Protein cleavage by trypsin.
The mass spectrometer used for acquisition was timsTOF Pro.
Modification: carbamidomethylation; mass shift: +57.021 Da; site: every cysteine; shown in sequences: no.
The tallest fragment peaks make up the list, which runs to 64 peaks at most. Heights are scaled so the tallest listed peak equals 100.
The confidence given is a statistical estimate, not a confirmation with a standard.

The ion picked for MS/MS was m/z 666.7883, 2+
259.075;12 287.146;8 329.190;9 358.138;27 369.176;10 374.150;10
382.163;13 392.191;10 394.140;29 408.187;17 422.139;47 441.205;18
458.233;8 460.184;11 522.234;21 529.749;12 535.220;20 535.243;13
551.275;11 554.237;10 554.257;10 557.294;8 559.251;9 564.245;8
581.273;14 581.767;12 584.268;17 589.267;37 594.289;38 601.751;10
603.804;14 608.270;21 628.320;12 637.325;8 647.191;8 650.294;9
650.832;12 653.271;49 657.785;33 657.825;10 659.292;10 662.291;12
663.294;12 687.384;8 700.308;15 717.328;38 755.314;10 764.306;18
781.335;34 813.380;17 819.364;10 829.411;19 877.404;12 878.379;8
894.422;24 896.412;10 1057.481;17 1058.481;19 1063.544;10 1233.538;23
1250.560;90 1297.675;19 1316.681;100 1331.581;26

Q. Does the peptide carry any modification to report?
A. Yes. Modification(s): oxidation on M2 and oxidation on M9.

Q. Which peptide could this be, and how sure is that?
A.
1) QM[Oxidation]YLQMNNM[Oxidation]K: 98%

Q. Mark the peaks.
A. 259.075 = b2-NH3 | 374.150 = internal QMN | 408.187 = y3 | 422.139 = b3-NH3 | 458.233 = y4-CH4SO | 522.234 = y4 | 535.220 = b4-NH3 | 653.271 = y5 | 657.785 = precursor-H2O++ | 662.291 = b5-H2O | 764.306 = y6-NH3 | 781.335 = y6 | 877.404 = y7-NH3 | 894.422 = y7 | 1057.481 = y8 | 1058.481 = y8 13C

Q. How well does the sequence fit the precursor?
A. The error is -3.9 ppm, given a calculated m/z of 666.7909.